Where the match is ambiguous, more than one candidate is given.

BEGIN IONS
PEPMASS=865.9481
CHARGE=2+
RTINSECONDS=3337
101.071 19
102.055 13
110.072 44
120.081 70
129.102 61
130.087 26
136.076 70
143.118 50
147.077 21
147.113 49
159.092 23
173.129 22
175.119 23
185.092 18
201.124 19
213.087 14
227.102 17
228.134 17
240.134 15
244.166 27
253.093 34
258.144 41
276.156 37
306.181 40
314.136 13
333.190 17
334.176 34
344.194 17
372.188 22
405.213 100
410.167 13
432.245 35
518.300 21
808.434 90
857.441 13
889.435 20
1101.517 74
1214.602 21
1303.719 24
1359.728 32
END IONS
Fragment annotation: 147.11 y1; 276.16 y2; 432.25 y4; 1303.72 y11; 808.43 y14++; 213.09 b2; 314.14 b3; 129.10 y1-H2O; 130.09 y1-NH3; 258.14 y2-H2O; 410.17 b4-H2O; 185.09 a2; 857.44 p-NH3++; 102.06 imm(E); 120.08 imm(F)
Best candidate: DPTNPFRFPNIGVEK
Match confidence: almost certain
Formula: C79H119N21O23 | Calculated monoisotopic mass: 1729.8788 Da | Mass error: +1.7 ppm | Bonds covered: 7 of 14 | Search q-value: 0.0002 | Precursor neutral mass: 1729.882 Da | Order taken from the database: P5-I11, G12-V13

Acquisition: Species listed for the study: Homo sapiens and Mus musculus. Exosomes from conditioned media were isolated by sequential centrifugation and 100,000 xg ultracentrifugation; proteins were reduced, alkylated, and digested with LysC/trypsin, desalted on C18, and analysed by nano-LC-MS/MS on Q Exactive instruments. Sample details: strain: 4T1 (breast cancer cell line); material: exosomes from cell culture supernatant; extract: sequential ultracentrifugation, tryptic digest. The protease used was trypsin. Peptides were fragmented with HCD.